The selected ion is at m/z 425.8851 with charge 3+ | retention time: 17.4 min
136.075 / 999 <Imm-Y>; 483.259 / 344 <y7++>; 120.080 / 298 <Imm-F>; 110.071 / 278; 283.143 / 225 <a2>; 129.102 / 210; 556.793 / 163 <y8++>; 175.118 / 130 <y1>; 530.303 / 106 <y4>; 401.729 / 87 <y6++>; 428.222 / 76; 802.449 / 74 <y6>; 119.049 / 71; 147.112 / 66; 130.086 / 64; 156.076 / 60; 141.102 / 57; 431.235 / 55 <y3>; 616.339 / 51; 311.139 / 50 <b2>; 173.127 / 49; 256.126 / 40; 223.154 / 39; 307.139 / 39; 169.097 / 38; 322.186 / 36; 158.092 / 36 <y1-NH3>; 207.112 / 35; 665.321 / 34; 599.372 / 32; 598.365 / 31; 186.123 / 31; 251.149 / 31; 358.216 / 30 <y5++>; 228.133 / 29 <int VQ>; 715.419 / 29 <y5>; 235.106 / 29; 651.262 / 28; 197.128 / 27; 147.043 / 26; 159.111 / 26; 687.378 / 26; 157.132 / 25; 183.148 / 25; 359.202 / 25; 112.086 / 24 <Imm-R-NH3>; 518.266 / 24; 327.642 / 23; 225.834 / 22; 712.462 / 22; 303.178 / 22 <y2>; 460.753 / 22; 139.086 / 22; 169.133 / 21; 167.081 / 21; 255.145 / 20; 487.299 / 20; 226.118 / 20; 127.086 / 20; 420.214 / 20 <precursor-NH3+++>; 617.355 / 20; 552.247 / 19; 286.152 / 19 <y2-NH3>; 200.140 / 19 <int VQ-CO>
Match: YFYSK[+57.0215]VQQR (confidence 0.90)
Mods: carbamidomethylation on K5; Mass error: -5.7 ppm; Matched intensity: 59%; Bonds covered: 8 of 8; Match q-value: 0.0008; Measured neutral mass: 1274.633 Da

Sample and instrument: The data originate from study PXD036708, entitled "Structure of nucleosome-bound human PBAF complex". This sample is of Homo sapiens origin. Experimental condition: strain: Expi293F; material: purified recombinant PBAF complex bound to acetylated nucleosome; treatment: DSS cross-linking with ADP-BeF3. Proteins were digested with trypsin. Acquisition: HCD on Q Exactive.